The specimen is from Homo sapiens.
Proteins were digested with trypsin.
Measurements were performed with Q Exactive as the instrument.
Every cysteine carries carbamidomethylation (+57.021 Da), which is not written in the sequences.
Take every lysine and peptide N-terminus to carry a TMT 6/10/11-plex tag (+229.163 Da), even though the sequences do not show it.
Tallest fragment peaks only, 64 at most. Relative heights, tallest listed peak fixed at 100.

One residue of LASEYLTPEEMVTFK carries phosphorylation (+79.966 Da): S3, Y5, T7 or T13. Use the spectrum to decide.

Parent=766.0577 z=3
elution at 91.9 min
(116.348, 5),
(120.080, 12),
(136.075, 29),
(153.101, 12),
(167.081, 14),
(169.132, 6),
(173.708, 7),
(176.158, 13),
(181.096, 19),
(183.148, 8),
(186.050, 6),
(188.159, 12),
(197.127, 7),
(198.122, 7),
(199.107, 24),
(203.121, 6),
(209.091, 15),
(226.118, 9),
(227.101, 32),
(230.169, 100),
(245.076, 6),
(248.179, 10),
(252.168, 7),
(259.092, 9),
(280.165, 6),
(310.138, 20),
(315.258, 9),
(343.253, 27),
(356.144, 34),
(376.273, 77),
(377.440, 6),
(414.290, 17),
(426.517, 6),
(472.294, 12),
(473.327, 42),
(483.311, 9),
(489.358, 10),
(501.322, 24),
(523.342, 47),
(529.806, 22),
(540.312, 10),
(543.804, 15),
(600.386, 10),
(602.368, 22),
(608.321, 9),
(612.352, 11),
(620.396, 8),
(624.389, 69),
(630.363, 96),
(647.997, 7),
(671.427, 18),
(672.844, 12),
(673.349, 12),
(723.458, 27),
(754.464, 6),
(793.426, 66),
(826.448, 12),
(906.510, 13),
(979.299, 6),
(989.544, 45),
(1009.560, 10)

Site = T7; peptide = LASEYLT[Phospho]PEEMVTFK. b5+ at 793.426 and b6+ at 906.510: consistent with T7, not with Y5. A fit to b3+ at 501.322, b4+ at 630.363 and b5+ at 793.426 is obtained with T7 and not with S3. The signal assigned to y3+ at 624.389 and y4+ at 723.458 is compatible with T7 and not with T13.

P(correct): 99%
Identified fragments: y1+ +K = 376.273; y2+ +F = 523.342; y3+ +T = 624.389; y4+ +V = 723.458; b1+ +L = 343.253; b2+ +A = 414.290; b3+ +S = 501.322; b4+ +E = 630.363; b5+ +Y = 793.426; b6+ +L = 906.510; b3-H2O+ = 483.311; b4-H2O+ = 612.352; b7-H3PO4+ = 989.544; a1+ = 315.258; a3+ = 473.327; a4+ = 602.368; PE-CO internal = 199.107; PE-H2O internal = 209.091; PE internal = 227.101; EE internal = 259.092; PEE internal = 356.144; immonium F = 120.080; immonium Y = 136.075; cleaved tag = 230.169